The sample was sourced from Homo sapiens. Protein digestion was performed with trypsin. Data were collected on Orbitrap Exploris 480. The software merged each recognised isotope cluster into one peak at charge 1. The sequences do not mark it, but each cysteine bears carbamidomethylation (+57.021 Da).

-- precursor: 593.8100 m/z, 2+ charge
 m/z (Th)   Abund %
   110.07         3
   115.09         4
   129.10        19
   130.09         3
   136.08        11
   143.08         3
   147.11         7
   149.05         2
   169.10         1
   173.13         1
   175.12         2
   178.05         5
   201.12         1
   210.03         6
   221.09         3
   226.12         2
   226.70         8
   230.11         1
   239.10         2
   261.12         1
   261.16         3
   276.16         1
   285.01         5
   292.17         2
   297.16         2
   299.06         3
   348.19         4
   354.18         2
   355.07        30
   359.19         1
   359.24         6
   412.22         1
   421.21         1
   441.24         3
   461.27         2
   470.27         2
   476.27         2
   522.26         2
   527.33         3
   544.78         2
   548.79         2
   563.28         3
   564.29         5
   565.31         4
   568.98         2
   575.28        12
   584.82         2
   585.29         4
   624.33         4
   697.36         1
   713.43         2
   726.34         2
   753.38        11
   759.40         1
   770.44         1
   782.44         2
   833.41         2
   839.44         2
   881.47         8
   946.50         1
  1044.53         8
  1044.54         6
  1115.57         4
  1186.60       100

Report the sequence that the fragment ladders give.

The precursor, m/z 593.8100 with charge state 2+, has neutral mass 1185.605 Da.

The y ions, taken from the C-terminus, build up from water plus a proton (19.018):
y1 147.11: +128.09 = K
y2 261.16: +114.05 = N
y3 348.19: +87.03 = S
y4 461.27: +113.08 = L/I
y5 624.33: +163.06 = Y
y6 753.38: +129.05 = E
y7 881.47: +128.09 = K
y8 1044.53: +163.06 = Y
y9 1115.57: +71.04 = A
Interval from the last y ion to the full peptide (MH+): 71.04 = A

b ions, from the N-terminus, starting at a proton (1.007):
b2 143.08: +142.07 = a mass that would fit A + A
b 563.28: +420.20 = residues left unassigned
b 726.34: +163.06 = Y
b 839.44: +113.10 = L/I
Last b ion to whole peptide (MH+, less water): 329.16 = residues left unassigned

AAYKEYISNK is the matched peptide, and its calculated mass is 1185.603 Da. Note that the steps do not separate L from I.

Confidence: 99%
Interpreted peaks:
129.10,y1-H2O
136.08,imm(Y)
753.38,y6
1044.53,y8
881.47,y7
147.11,y1
1115.57,y9
624.33,y5
115.09,a2
585.29,p-NH3++
348.19,y3
130.09,y1-NH3
143.08,b2
441.24,y7++
261.16,y2
563.28,b5
461.27,y4
839.44,b7
726.34,b6
421.21,internal-YKE